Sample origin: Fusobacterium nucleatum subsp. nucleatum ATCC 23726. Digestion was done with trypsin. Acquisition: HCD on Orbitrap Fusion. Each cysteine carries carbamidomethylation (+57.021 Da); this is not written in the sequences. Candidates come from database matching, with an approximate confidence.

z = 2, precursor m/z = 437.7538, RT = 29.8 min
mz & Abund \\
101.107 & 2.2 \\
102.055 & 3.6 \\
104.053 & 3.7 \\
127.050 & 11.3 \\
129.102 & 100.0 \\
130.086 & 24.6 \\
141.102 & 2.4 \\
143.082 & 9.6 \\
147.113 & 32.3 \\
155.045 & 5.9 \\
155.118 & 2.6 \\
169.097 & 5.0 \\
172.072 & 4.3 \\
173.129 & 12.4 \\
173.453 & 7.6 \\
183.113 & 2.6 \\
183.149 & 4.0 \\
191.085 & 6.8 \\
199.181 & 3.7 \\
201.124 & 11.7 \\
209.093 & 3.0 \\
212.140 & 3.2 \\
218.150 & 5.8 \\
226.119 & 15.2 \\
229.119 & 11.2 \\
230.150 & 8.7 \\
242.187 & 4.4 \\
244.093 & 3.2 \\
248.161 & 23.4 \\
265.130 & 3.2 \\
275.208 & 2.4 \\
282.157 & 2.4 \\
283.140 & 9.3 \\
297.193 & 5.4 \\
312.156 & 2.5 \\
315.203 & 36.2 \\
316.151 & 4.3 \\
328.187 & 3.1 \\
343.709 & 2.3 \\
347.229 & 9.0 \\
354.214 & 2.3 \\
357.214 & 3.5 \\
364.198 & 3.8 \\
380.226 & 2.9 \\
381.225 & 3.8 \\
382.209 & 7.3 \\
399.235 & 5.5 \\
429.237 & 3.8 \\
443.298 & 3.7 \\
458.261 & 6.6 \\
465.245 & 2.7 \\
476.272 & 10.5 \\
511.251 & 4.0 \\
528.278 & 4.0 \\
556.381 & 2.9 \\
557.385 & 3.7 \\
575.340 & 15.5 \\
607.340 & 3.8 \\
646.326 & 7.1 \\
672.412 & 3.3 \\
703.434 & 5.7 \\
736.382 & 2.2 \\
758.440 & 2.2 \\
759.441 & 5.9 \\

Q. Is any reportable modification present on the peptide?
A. No.

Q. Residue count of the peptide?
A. Residues: 8.

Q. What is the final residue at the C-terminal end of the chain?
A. Lysine, i.e. K.

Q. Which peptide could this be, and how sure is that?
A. GNKVEVTK, high, 99%

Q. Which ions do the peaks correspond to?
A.
m/z 101.107: Imm-K
m/z 102.055: Imm-E
m/z 129.102: y1-H2O
m/z 130.086: y1-NH3
m/z 147.113: y1
m/z 155.045: b2-NH3
m/z 172.072: b2
m/z 230.150: y2-H2O
m/z 248.161: y2
m/z 282.157: b3-H2O
m/z 283.140: b3-NH3
m/z 328.187: int VEV
m/z 343.709: y6-NH3++
m/z 347.229: y3
m/z 357.214: int KVE
m/z 381.225: b4-H2O
m/z 382.209: b4-NH3
m/z 399.235: b4
m/z 429.237: prec-NH3++
m/z 458.261: y4-H2O
m/z 476.272: y4
m/z 511.251: b5-NH3
m/z 528.278: b5
m/z 575.340: y5
m/z 703.434: y6

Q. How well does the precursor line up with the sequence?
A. The m/z calculates to 437.7533, so the error is +1.2 ppm.

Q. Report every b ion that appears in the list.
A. b2, b4 and b5.

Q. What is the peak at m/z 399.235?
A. mz=399.235; ion=b4; description=the first 4 residues (GNKV), charge 1+

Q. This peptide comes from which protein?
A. Lipoprotein (HMPREF0397_1166, D5RD81), residues 384 to 391.